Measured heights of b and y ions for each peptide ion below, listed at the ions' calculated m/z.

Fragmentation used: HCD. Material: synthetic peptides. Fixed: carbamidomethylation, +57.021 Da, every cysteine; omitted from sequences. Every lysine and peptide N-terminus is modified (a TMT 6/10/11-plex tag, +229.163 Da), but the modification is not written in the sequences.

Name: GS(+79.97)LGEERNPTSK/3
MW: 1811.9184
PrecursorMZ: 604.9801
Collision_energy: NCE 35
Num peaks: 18
287.192 8 b1+
331.208 14 y4++
376.276 18 y1+
388.229 2 y5++
454.190 9 b2+
463.308 19 y2+
466.280 33 y6++
519.745 17 b7++
530.801 100 y7++
564.355 14 y3+
576.766 24 b8++
595.322 10 y8++
623.833 22 y9++
661.408 60 y4+
680.375 48 y10++
753.338 16 b5+
775.451 19 y5+
882.381 4 b6+

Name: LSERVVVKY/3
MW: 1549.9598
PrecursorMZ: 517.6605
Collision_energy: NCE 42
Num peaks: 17
182.081 11 y1+
343.254 38 b1+
358.219 43 b4++
407.753 6 b5++
430.286 45 b2+
457.287 13 b6++
496.826 23 y6++
506.821 11 b7++
539.339 100 y2+
559.329 57 b3+
604.864 15 y8++
638.407 96 y3+
737.476 60 y4+
814.498 4 b5+
836.544 32 y5+
913.567 11 b6+
1012.635 13 b7+

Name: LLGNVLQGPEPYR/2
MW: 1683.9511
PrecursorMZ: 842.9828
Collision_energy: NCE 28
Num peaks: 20
175.119 35 y1+
343.254 93 b1+
435.235 100 y3+
456.338 59 b2+
513.360 18 b3+
627.403 23 b4+
661.330 20 y5+
718.352 48 y6+
726.471 41 b5+
839.555 45 b6+
846.410 20 y7+
959.495 29 y8+
967.614 47 b7+
1024.635 17 b8+
1058.563 8 y9+
1172.606 10 y10+
1229.627 38 y11+
1250.731 40 b10+
1342.711 35 y12+
1510.847 5 b12+

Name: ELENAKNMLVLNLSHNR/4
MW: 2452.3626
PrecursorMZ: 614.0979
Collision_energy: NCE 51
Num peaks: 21
175.119 38 y1+
213.614 7 y3++
257.130 3 y4++
289.162 18 y2+
359.213 100 b1+
426.221 15 y3+
472.297 83 b2+
513.253 25 y4+
572.342 50 b6++
601.339 65 b3+
626.337 11 y5+
629.364 65 b7++
694.884 8 b8++
715.382 50 b4+
740.380 14 y6+
751.426 2 b9++
760.424 3 b16+++
786.419 24 b5+
853.464 7 y7+
914.524 3 b12++
952.532 2 y8+